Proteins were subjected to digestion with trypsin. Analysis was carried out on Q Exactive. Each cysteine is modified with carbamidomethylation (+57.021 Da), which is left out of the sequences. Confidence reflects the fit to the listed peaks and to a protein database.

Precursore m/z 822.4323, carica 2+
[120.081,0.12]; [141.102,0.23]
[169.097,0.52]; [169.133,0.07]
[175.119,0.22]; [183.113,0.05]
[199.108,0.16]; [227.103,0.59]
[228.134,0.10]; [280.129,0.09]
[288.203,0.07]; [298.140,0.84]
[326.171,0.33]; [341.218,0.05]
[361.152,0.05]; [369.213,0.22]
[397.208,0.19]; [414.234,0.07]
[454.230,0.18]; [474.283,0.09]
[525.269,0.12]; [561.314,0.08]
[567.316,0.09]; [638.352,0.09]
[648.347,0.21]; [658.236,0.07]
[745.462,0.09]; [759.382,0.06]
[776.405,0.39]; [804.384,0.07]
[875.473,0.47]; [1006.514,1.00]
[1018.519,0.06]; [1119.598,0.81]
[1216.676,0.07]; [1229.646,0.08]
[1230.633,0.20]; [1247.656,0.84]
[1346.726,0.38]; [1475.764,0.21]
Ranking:
* APEVQLMVQSSWLR, probability 0.99
Formula: C73H118N20O21S
Theoretical neutral mass: 1642.8501 Da
Share of listed intensity explained: 93%
Bond coverage: 12 of 13
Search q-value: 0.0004
Precursor neutral mass: 1642.850 Da
Residues whose order the peaks leave open: A1-P2
Marked peaks: y8 = 1006.514; b3 = 298.140; y10 = 1247.656; y9 = 1119.598; internal PE = 227.103; b2 = 169.097; y7 = 875.473; y6 = 776.405; y11 = 1346.726; internal PEV = 326.171; a2 = 141.102; a4 = 369.213; y1 = 175.119; y5 = 648.347; y12 = 1475.764; y10-NH3 = 1230.633; b4 = 397.208; internal PEVQ = 454.230; internal PE-CO = 199.108; b5 = 525.269; internal VQ = 228.134; y3 = 474.283; b3-H2O = 280.129; b6 = 638.352; internal PEVQL = 567.316; y4 = 561.314; y10-H2O = 1229.646; y2 = 288.203; y6-NH3 = 759.382; internal SSW = 361.152; internal VQL = 341.218